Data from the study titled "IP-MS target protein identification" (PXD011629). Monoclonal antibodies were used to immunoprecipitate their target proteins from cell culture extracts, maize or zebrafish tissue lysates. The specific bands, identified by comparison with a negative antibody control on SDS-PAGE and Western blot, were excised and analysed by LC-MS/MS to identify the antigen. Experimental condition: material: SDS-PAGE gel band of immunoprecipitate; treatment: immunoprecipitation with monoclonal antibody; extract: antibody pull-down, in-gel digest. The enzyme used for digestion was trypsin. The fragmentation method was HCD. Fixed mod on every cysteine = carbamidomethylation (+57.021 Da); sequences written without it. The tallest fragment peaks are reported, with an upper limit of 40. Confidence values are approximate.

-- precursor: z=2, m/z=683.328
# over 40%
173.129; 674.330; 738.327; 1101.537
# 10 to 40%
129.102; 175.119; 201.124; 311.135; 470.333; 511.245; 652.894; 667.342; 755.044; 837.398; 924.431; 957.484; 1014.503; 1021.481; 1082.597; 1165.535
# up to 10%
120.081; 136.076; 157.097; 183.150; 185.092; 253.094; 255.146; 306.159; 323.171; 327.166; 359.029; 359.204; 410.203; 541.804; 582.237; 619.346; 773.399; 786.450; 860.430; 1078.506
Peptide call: SISGPSVGVM(ox)EMR (probable, 95%); or SISGPSVGVMEM(ox)R (unlikely, 5%)
Mods: oxidation on M10; Elemental formula: C55H96N16O20S2; Explained intensity: 79%; Cleavages seen: 9 of 12; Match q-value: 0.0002; Protein match: Nucleoporin NUP35 (NUP35, Q8NFH5); Residues: 53-65; Taxon: Homo sapiens; Neutral mass: 1364.641 Da
Peaks accounted for, taking the likeliest candidate: 129.102 internal VG-28; 157.097 internal VG; 173.129 a2; 175.119 y1; 185.092 internal PS; 201.124 b2; 306.159 y2; 327.166 b4-18; 511.245 y9^2+; 582.237 y4; 667.342 b8-18; 674.330 parent-18^2+; 738.327 y6; 773.399 y7-64; 837.398 y7; 860.430 y8-64; 924.431 y8; 957.484 y9-64; 1014.503 y10-64; 1021.481 y9; 1078.506 y10; 1101.537 y11-64; 1165.535 y11